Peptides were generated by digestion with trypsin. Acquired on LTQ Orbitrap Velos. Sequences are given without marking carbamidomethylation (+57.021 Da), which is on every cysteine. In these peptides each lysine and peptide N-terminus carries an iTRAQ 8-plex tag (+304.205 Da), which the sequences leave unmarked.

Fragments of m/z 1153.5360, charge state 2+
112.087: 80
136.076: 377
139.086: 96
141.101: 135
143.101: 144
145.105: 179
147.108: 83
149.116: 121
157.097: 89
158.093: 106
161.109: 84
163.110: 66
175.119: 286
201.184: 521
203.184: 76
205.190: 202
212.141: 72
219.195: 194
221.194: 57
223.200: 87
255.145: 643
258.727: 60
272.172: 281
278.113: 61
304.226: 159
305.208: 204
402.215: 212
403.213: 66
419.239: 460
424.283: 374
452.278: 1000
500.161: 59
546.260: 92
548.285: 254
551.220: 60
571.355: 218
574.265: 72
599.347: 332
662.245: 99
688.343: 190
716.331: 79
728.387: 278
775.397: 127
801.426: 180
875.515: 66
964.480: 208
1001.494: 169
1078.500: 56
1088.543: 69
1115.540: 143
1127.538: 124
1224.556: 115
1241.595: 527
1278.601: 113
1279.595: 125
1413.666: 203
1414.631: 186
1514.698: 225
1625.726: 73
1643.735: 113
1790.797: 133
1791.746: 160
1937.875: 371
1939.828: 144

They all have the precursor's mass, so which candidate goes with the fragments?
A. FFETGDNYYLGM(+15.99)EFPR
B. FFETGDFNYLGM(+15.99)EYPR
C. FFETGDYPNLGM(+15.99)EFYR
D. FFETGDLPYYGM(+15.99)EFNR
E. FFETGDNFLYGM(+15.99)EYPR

Answer: A (FFETGDNYYLGM(+15.99)EFPR). b and y ion matches: 10 for A, 6 for B, 5 for C, 5 for D and 7 for E.

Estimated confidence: 0.99
Peak annotations:
175.119	y1 +R
272.172	y2 +P
419.239	y3 +F
548.285	y4 +E
452.278	b1 +F
599.347	b2 +F
728.387	b3 +E
1001.494	b6 +TGD
1115.540	b7 +N
1278.601	b8 +Y
158.093	y1-NH3
255.145	y2-NH3
402.215	y3-NH3
688.343	y6-CH4SO
801.426	y7-CH4SO
1241.595	y10-CH4SO
1514.698	y13-CH4SO
1643.735	y14-CH4SO
1790.797	y15-CH4SO
424.283	a1
571.355	a2
278.113	int(NY)
112.087	imm. R-NH3
136.076	imm. Y
1279.595	b8 iso1